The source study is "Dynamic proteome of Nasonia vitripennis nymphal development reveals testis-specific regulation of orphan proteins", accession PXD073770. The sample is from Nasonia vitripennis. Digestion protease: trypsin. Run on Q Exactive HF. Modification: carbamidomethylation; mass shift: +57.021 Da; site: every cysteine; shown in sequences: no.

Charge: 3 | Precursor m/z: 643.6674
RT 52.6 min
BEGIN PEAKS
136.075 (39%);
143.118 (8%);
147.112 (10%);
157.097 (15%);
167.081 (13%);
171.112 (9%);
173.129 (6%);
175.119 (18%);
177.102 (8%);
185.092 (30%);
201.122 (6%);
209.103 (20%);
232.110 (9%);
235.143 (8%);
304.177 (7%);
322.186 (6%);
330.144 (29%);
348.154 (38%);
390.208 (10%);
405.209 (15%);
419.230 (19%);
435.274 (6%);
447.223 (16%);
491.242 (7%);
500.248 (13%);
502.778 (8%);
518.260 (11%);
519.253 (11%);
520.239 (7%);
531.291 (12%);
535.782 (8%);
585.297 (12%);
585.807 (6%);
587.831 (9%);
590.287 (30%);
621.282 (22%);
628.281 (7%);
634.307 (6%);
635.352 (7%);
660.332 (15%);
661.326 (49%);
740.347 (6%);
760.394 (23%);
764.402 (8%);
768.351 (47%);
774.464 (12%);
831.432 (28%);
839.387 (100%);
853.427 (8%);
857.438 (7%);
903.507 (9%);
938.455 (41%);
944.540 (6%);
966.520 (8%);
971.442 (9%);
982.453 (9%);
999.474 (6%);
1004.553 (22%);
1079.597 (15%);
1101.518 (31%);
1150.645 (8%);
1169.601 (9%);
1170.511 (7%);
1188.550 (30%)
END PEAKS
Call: GFKDHIAETVAVAAESQR
Assignment confidence: fairly confident, 90%
Could also be: none
Formula: C83H133N25O28; Calculated monoisotopic mass: 1927.9752 Da; Matched intensity: 22%; Bond coverage: 8 of 17; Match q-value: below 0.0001; Measured neutral mass: 1927.980 Da
Peak annotations:
661.326  y6
590.287  y5
831.432  y8
760.394  y7
175.119  y1
500.248  b9(2+)
585.297  b11(2+)
519.253  y4
390.208  y3
1169.601  b11
982.453  b9-17
177.102  a2
491.242  b9-18(2+)
Another precursor seems to contribute: HALIIYDDLSK (2+, m/z 644.35): y1 147.112, b2 209.103, b3 322.186, b4 435.274, y6 740.347, y7 853.427, y9 1079.597